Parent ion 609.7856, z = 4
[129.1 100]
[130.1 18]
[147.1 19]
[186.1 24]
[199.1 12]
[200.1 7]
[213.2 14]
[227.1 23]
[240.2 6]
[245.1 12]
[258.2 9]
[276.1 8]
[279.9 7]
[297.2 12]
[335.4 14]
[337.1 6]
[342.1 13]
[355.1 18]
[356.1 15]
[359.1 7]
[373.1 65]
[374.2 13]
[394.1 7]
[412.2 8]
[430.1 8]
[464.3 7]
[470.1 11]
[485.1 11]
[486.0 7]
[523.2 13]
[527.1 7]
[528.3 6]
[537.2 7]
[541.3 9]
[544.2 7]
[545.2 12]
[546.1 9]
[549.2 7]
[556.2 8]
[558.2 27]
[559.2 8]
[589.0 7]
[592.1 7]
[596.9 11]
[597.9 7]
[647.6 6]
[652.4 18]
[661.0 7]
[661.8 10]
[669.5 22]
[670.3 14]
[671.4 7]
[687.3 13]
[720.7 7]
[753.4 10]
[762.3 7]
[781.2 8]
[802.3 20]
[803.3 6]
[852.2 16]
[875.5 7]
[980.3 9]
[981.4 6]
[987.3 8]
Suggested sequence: [Ammonia-loss]-QGKPEEEAKPDEQGQDEGKPEK, probability 0.99
Modifications: ammonia loss on the N-terminus
Calculated mass: 2435.1088 Da
Mass error: +1.8 ppm
Source protein: Transcription elongation factor A protein-like 3 (Tceal3, Q8R0A5)
Residues: 46-67
Protein's organism: Mus musculus
Residues whose order the peaks leave open: Q1-K3, P10-D11, E12-Q13, G14-Q15, G18-K19
Fragment annotation:
129.1  y1-H2O+
373.1  y3+
558.2  y5+
802.3  y7+
147.1  y1+
355.1  y3-H2O+
652.4  b12-H2O++ or b6+
852.2  b8+
687.3  y6+
374.2  y3+ iso1
523.2  b5+
297.2  b3+
596.9  b11++
258.2  y2-H2O+
980.3  b9+
541.3  y5-NH3+
276.1  y2+
559.2  y5+ iso1
987.3  y9+
781.2  b7+
875.5  b16++
394.1  b4+
803.3  y7+ iso1
981.4  b9+ iso1

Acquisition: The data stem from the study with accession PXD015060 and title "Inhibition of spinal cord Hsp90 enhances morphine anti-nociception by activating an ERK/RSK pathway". Sampled organism(s): Mus musculus. Recorded for this sample: material: spinal cord lysate; extract: SDS-PAGE gel slice, in-gel trypsin digest. The measurements were made on Orbitrap Fusion Lumos. MS2 resolution: low (0.5 m/z tolerance).